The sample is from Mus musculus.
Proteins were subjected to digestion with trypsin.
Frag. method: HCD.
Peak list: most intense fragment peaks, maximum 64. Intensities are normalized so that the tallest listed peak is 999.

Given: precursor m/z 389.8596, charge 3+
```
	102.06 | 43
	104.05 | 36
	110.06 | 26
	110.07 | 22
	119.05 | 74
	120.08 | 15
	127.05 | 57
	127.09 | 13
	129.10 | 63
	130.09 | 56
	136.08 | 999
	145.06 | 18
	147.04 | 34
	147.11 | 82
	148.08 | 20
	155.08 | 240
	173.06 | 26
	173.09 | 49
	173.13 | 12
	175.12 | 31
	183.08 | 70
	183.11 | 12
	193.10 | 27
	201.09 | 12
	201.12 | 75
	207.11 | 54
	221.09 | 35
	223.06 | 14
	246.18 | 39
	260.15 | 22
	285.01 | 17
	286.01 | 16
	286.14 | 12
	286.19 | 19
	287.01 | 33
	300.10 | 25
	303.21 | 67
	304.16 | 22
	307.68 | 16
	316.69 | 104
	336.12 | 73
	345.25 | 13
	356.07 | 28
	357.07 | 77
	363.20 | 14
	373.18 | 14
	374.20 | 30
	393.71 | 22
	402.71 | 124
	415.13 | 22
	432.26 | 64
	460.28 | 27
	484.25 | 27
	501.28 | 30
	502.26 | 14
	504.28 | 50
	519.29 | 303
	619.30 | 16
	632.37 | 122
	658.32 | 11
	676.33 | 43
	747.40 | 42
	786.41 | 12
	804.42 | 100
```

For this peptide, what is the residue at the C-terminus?
Lysine (K)

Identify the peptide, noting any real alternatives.
1. EAYGDLSERK (prob. 0.99)

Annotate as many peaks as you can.
imm. Y = 136.08, y4 = 519.29, y7^2 = 402.71, y5 = 632.37, y5^2 = 316.69, y7 = 804.42, y1 = 147.11, internal LS = 201.12, internal YGD = 336.12, b2-H2O = 183.08, y2 = 303.21, y3 = 432.26, y1-H2O = 129.10, y1-NH3 = 130.09, a2 = 173.09, a1 = 102.06, y6 = 747.40, internal YG = 221.09, y4-H2O = 501.28, y6^2 = 374.20, internal YG-CO = 193.10, y8^2 = 484.25, internal GD = 173.06, y7-H2O^2 = 393.71, y4^2 = 260.15, y2-NH3 = 286.19, internal GD-CO = 145.06, y5-H2O^2 = 307.68, y4-NH3 = 502.26, internal SER = 373.18, internal LS-CO = 173.13, internal GDL = 286.14, internal LS-H2O = 183.11, b2 = 201.09, y7-H2O = 786.41

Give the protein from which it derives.
Polypeptide N-acetylgalactosaminyltransferase 4 (Galnt4, O08832), residues 404 to 413.

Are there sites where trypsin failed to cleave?
1; cleavage was missed after R9.